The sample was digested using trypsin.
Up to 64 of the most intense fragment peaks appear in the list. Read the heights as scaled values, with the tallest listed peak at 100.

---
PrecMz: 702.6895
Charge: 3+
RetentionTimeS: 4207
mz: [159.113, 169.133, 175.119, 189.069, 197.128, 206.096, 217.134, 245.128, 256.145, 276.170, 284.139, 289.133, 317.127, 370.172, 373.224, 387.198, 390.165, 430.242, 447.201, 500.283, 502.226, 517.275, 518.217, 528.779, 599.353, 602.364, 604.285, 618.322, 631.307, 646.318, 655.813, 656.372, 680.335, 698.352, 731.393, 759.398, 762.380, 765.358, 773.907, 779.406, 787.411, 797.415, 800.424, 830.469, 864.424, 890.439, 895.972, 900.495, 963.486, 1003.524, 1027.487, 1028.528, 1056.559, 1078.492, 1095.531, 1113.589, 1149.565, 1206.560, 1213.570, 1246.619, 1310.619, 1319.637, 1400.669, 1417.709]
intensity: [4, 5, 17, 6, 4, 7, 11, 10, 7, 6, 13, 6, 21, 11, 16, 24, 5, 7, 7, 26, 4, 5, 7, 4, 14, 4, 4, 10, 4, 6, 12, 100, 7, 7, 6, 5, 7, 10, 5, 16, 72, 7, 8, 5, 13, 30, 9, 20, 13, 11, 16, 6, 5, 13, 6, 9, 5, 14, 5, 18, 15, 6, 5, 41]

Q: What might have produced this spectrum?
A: MGQPFKPYEQLMGVLPDR
How sure: firm

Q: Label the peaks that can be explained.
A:
ion	m/z
y1	175.119
b2	189.069
int(PF-CO)	217.134
int(PF)	245.128
int(FK)	276.170
a3	289.133
b3	317.127
y3-NH3	370.172
int(PFK)	373.224
y3	387.198
int(PYE)	390.165
y4	500.283
y5	599.353
int(PYEQL)	631.307
y6	656.372
int(PFKPYE)	762.380
y7	787.411
y8	900.495
b9	1078.492
b10	1206.560
b11	1319.637
y12	1417.709

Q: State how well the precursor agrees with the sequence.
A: The deviation from the calculated m/z of 702.6885 is +1.4 ppm.

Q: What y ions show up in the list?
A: y1, y3, y4, y5, y6, y7, y8 and y12.